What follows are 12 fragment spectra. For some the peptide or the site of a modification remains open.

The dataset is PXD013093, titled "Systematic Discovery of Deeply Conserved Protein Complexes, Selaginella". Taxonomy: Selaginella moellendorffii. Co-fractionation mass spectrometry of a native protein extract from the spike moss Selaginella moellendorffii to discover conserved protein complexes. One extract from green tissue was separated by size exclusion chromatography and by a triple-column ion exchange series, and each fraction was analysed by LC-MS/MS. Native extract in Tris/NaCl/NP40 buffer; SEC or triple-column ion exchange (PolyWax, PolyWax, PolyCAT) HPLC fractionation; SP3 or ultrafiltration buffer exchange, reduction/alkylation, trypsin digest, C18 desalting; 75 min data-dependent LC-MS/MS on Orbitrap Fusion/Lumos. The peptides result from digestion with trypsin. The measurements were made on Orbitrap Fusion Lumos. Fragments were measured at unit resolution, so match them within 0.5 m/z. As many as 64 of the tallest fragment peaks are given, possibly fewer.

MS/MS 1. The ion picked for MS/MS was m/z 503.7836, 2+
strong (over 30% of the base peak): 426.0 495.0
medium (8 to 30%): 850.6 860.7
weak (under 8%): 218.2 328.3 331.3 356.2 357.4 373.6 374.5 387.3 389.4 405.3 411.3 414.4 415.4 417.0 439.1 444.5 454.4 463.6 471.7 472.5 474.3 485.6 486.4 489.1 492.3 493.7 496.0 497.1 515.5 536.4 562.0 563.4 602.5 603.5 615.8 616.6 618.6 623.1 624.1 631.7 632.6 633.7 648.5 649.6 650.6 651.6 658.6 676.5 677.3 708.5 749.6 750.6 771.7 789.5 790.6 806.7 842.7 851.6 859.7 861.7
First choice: GVTM(ox)SALLAK 99%
Error: -0.2 ppm
Matched intensity: 67%
Observed mass: 1005.553 Da
Fragment annotation: y_3 +LAK = 331.3, y_4 +L = 444.5, y_5 +A = 515.5, y_6 +S = 602.5, y_7 +M(ox) = 749.6, y_8 +T = 850.6, y_8++ = 426.0, b_5 = 492.3, b_7 +AL = 676.5, b_8 +L = 789.5, b_9 +A = 860.7, b_4-H2O = 387.3, p-H2O++ = 495.0, y_6 isotope = 603.5, b_7 isotope = 677.3, y_7 isotope = 750.6, b_8 isotope = 790.6, y_8 isotope = 851.6, b_9 isotope = 861.7

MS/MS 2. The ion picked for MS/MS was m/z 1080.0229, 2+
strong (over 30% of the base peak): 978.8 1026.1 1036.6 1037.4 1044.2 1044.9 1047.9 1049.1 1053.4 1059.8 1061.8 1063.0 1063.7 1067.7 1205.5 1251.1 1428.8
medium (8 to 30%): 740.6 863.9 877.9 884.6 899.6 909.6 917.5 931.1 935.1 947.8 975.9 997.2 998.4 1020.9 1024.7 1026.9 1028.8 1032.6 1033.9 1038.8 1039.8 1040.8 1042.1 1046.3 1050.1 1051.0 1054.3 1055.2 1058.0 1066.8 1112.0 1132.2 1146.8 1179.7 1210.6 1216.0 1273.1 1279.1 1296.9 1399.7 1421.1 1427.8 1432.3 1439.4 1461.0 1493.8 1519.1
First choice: VKDYLLMEEEYVTNQER 90%
Error: +2.8 ppm
Matched intensity: 8%
Organism: Selaginella moellendorffii
Observed mass: 2158.031 Da
Fragment annotation: y_7 = 909.6, y_8 +E = 1038.8, y_10 +EE = 1296.9, y_11 +M = 1427.8, b_7 = 863.9, b_10 +EEE = 1251.1

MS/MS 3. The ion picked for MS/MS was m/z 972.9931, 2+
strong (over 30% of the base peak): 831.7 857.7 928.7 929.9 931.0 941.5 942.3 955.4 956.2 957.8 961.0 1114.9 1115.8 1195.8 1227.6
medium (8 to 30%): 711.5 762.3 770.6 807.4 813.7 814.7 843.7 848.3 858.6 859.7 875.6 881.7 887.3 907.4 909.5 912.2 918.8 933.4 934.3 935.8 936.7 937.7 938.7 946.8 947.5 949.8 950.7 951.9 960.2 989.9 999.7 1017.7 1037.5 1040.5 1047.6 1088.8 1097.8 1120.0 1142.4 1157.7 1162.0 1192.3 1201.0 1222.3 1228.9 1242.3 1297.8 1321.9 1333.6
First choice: VDQVEFIWASDVINGPR 90%
Error: -1.3 ppm
Matched intensity: 25%
Observed mass: 1943.972 Da
Fragment annotation: y_7 = 770.6, y_8 +S = 857.7, y_9 +A = 928.7, y_10 +W = 1114.9, b_7 = 831.7, b_8 +W = 1017.7, b_9 +A = 1088.8, b_7-H2O = 813.7, b_7-NH3 = 814.7, b_8-H2O = 999.7, y_8 isotope = 858.6, y_10 isotope = 1115.8

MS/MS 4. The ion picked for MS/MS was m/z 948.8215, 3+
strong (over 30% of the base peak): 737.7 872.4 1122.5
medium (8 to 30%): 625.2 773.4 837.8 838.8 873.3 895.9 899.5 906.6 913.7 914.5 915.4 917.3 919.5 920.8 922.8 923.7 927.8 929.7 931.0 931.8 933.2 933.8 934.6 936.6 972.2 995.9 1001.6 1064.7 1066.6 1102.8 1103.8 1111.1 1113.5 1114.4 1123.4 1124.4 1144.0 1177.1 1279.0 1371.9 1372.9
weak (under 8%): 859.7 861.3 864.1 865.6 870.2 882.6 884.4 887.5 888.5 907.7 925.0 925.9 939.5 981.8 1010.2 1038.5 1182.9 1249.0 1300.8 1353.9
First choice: SVDQTAPNTSTPTAPQPSLNPPAGLGLGR 90%
Error: +0.5 ppm
Matched intensity: 45%
Organism: Selaginella moellendorffii
Observed mass: 2843.443 Da
Fragment annotation: y_9 = 837.8, y_11 +LN = 1064.7, y_13 +PS = 1249.0, y_13++ = 625.2, y_15++ +PQ = 737.7, y_16++ +A = 773.4, y_18++ +PT = 872.4, y_19++ +T = 922.8, y_23++ = 1122.5, b_10 = 1001.6, b_11 +T = 1102.8, b_13 +PT = 1300.8, b_14 +A = 1371.9, b_12-NH3 = 1182.9, b_14-H2O = 1353.9, b_20-H2O++ = 995.9, y_9 isotope = 838.8, b_11 isotope = 1103.8, b_14 isotope = 1372.9

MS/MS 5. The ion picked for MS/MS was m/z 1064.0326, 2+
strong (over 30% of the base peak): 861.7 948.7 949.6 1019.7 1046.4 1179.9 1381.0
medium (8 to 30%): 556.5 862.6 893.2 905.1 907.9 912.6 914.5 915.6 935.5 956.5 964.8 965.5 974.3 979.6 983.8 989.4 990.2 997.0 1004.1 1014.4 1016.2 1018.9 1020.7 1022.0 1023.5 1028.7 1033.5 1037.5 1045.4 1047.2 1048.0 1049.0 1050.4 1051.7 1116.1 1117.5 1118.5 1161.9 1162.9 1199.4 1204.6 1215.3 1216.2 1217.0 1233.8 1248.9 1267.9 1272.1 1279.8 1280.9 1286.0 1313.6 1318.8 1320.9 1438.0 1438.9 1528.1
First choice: NTALTVFFDVASPTTQEASK 90%
Error: -1.2 ppm
Matched intensity: 32%
Observed mass: 2126.051 Da
Fragment annotation: y_8 = 861.7, y_9 +S = 948.7, y_10 +A = 1019.7, y_12 +DV = 1233.8, y_13 +F = 1381.0, y_14 +F = 1528.1, b_11 = 1179.9, b_11-H2O = 1161.9, b_12-H2O = 1248.9, y_8 isotope = 862.6, y_9 isotope = 949.6, y_10 isotope = 1020.7

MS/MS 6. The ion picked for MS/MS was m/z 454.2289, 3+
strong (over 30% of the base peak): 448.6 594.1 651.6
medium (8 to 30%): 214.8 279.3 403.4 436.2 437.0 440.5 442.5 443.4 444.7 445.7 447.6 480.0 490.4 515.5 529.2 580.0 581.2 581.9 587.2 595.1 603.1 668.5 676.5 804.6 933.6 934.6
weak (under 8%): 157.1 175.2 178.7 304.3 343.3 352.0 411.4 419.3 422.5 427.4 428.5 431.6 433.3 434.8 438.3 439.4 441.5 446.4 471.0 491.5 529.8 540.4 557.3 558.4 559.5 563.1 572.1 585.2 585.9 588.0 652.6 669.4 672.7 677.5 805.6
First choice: RRDEQWSVER 99%
Error: +0.4 ppm
Matched intensity: 51%
Observed mass: 1359.665 Da
Fragment annotation: y_1 +R = 175.2, y_2 +E = 304.3, y_3 +V = 403.4, y_4 +S = 490.4, y_5 +W = 676.5, y_6 +Q = 804.6, y_7 +E = 933.6, y_9++ +RD = 603.1, b_3 +RRD = 428.5, b_3++ = 214.8, b_4++ +E = 279.3, b_5++ +Q = 343.3, b_7++ +WS = 480.0, b_9++ +VE = 594.1, b_3-NH3 = 411.4, b_4-NH3 = 540.4, p-H2O+++ = 448.6, y_4 isotope = 491.5, y_5 isotope = 677.5, y_6 isotope = 805.6, y_7 isotope = 934.6

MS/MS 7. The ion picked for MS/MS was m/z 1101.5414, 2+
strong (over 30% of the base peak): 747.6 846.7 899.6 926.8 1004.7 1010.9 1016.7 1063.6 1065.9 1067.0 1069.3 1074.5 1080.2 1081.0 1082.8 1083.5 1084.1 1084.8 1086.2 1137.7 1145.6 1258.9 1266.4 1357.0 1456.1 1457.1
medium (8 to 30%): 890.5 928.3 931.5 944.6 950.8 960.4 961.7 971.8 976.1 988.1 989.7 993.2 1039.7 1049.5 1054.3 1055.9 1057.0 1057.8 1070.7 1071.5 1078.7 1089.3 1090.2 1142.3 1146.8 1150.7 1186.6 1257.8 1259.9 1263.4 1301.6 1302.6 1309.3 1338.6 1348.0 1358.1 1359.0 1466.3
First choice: EIEATDLTALEAVVNVDDER 90%
Error: -0.8 ppm
Matched intensity: 26%
Observed mass: 2201.068 Da
Fragment annotation: y_6 = 747.6, y_7 +V = 846.7, y_9 +AV = 1016.7, y_10 +E = 1145.6, y_11 +L = 1258.9, b_9 = 944.6, b_11 +LE = 1186.6, b_12 +A = 1257.8, b_13 +V = 1357.0, b_14 +V = 1456.1, b_9-H2O = 926.8, b_10-H2O = 1039.7, y_10 isotope = 1146.8, y_11 isotope = 1259.9, b_13 isotope = 1358.1, b_14 isotope = 1457.1

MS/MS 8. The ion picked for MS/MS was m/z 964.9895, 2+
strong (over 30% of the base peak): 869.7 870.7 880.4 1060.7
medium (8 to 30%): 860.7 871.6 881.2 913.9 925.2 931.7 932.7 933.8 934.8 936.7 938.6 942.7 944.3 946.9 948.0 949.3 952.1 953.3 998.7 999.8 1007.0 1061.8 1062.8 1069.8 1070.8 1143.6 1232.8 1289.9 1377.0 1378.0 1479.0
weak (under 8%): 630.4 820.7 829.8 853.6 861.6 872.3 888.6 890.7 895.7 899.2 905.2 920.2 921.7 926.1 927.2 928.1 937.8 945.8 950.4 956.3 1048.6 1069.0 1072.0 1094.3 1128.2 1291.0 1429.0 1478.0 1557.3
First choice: AVPALTSGYAEPAAEGATPR 99%
Error: +0.3 ppm
Matched intensity: 46%
Organism: Selaginella moellendorffii
Observed mass: 1927.964 Da
Fragment annotation: y_6 = 630.4, y_9 +PAA = 869.7, y_10 +E = 998.7, y_11 +A = 1069.8, y_12 +Y = 1232.8, y_13 +G = 1289.9, y_14 +S = 1377.0, y_15 +T = 1478.0, y_18++ +PAL = 880.4, b_9 = 860.7, b_10 +A = 931.7, b_11 +E = 1060.7, b_15 = 1429.0, p-H2O++ = 956.3, b_9 isotope = 861.6, y_10 isotope = 999.8, b_11 isotope = 1061.8, y_13 isotope = 1291.0, y_14 isotope = 1378.0

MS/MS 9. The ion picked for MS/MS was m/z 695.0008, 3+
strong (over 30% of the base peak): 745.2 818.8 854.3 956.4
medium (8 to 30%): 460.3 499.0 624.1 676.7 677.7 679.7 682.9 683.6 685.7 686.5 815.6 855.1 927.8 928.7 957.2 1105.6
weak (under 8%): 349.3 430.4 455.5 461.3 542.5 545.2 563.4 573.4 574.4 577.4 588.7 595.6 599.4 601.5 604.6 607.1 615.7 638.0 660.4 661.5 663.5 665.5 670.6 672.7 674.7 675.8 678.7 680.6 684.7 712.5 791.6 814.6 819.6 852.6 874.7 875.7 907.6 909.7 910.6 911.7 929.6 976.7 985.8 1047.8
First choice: TAGFAFIEYSSPQEAHTAR 99%
Error: -0.0 ppm
Matched intensity: 44%
Organism: Selaginella moellendorffii
Observed mass: 2081.981 Da
Fragment annotation: y_9++ = 499.0, y_11++ +YS = 624.1, y_13++ +IE = 745.2, y_14++ +F = 818.8, y_15++ +A = 854.3, y_16++ +F = 927.8, y_17++ +G = 956.4

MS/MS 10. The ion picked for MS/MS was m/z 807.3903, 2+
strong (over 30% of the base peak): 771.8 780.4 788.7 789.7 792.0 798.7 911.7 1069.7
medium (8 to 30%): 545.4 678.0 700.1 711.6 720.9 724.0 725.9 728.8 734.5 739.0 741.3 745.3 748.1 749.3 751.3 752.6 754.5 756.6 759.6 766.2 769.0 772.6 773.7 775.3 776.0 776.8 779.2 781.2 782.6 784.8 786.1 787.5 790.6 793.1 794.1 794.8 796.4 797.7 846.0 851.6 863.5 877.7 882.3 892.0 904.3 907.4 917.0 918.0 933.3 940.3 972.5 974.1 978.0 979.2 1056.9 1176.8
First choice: SAVSSISASEEQQYK 80%
Observed mass: 1612.766 Da
Fragment annotation: y_7 = 911.7, y_9 +SA = 1069.7, b_6 = 545.4, b_12 = 1176.8, p-H2O++ = 798.7

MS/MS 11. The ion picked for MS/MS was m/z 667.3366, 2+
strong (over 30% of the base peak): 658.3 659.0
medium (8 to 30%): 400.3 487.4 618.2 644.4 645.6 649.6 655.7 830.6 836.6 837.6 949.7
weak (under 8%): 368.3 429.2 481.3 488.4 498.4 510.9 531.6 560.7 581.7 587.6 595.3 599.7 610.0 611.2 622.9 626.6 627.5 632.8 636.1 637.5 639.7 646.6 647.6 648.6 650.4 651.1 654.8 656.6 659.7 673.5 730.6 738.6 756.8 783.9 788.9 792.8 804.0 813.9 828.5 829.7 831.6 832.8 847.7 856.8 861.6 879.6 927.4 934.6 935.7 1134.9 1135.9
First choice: QANALYWSPAGR 99%
Error: +0.9 ppm
Matched intensity: 45%
Observed mass: 1332.659 Da
Fragment annotation: y_4 = 400.3, y_5 +S = 487.4, y_6 +W = 673.5, y_7 +Y = 836.6, y_8 +L = 949.7, b_5 = 498.4, b_8 +YWS = 934.6, b_4-NH3 = 368.3, b_5-NH3 = 481.3, b_6-NH3 = 644.4, b_7-NH3 = 830.6, p-H2O++ = 658.3, y_5 isotope = 488.4, b_7-NH3 isotope = 831.6, y_7 isotope = 837.6

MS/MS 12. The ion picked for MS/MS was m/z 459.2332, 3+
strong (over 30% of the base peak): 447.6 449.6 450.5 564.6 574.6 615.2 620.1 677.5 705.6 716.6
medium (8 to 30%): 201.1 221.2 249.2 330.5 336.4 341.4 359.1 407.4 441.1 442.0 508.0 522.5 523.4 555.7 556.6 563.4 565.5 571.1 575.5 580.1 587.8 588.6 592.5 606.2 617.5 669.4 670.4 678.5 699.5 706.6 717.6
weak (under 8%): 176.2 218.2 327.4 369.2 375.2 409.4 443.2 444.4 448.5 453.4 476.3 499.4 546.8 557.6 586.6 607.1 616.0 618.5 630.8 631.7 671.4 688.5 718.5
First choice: FTLHSINSEEAK 99%
Error: -0.1 ppm
Matched intensity: 34%
Organism: Selaginella moellendorffii
Observed mass: 1374.678 Da
Fragment annotation: y_2 +AK = 218.2, y_4 +EE = 476.3, y_5 +S = 563.4, y_6 +N = 677.5, y_9++ +HSI = 508.0, y_10++ +L = 564.6, b_2 +FT = 249.2, b_6 = 699.5, b_7++ +N = 407.4, b_8++ +S = 450.5, b_10++ +EE = 580.1, y_2-NH3 = 201.1, b_6-H2O++ = 341.4, a_2 = 221.2, b_11++ or y_11++ = 615.2, y_6 isotope = 678.5